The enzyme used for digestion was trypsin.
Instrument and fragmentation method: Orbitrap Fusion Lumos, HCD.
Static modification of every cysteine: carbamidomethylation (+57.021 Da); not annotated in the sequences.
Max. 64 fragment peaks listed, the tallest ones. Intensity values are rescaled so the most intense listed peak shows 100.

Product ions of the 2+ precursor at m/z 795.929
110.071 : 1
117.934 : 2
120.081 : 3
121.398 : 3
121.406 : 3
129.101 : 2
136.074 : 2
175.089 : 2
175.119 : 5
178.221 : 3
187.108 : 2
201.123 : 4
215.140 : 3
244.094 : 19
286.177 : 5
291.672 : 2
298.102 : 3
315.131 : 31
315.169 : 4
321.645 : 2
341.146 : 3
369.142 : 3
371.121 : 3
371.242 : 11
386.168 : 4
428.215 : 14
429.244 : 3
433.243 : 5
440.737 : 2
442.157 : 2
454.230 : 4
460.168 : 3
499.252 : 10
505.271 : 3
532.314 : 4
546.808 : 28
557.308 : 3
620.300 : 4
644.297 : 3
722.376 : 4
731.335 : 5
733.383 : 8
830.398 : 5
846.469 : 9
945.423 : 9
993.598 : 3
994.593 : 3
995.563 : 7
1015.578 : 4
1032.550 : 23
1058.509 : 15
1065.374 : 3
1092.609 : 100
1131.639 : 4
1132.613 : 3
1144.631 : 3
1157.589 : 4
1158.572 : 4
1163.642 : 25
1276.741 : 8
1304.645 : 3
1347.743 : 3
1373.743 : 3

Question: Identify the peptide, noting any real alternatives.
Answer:
1) NEALAPPLLDADPVR [very high, 99%]

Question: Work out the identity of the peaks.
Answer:
y1: 175.119
y3: 371.242
y5: 557.308
y9: 995.563
y10: 1092.609
y10²⁺: 546.808
y11: 1163.642
y12: 1276.741
b2: 244.094
b3: 315.131
b4: 428.215
b5: 499.252
b3-NH3: 298.102

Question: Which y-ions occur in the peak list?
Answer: y1, y3, y5, y9, y10, y11 and y12.

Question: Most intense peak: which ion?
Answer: The signal at m/z 1092.609 is annotated y10: the last 10 residues (PPLLDADPVR), charge 1+.